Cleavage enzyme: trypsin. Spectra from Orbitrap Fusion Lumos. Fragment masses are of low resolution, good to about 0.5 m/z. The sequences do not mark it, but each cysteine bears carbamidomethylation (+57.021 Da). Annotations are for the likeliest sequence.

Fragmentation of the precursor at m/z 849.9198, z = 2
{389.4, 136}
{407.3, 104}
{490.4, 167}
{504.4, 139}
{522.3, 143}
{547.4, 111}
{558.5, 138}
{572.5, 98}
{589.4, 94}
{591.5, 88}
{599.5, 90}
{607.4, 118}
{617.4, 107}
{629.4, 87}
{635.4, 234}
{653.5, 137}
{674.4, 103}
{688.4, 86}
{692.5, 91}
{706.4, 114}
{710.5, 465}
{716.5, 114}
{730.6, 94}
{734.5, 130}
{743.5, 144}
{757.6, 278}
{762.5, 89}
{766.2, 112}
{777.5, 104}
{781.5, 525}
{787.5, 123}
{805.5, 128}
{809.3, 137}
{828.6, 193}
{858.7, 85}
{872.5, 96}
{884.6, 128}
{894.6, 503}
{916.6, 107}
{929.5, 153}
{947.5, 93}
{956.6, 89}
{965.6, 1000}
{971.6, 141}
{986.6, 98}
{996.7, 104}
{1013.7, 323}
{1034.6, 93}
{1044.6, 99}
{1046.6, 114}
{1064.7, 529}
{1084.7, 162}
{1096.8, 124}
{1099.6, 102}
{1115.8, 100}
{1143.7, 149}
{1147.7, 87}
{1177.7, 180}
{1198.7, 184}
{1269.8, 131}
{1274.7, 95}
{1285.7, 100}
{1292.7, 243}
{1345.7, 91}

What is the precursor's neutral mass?
Taking the proton mass 1.00728 off the m/z and then multiplying by 2 gives 1697.825 Da.

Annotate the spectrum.
389.4 (y(4)) | 490.4 (y(5) +T) | 653.5 (y(6) +Y) | 710.5 (y(7) +G) | 781.5 (y(8) +A) | 894.6 (y(9) +L) | 965.6 (y(10) +A) | 1064.7 (y(11) +V) | 1177.7 (y(12) +L) | 407.3 (b(4)) | 522.3 (b(5) +D) | 635.4 (b(6) +L) | 734.5 (b(7) +V) | 805.5 (b(8) +A) | 1046.6 (b(11) +LAG) | 692.5 (y(7)-18) | 504.4 (b(5)-18) | 617.4 (b(6)-18) | 716.5 (b(7)-18) | 787.5 (b(8)-18) | 971.6 (b(10)-18) | 607.4 (a(6)) | 706.4 (a(7)) | 1292.7 (y(13) or b(13)-18)

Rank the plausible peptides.
DSGFDLVALAGYTNAGK (confident)

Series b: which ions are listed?
b4, b5, b6, b7, b8 and b11.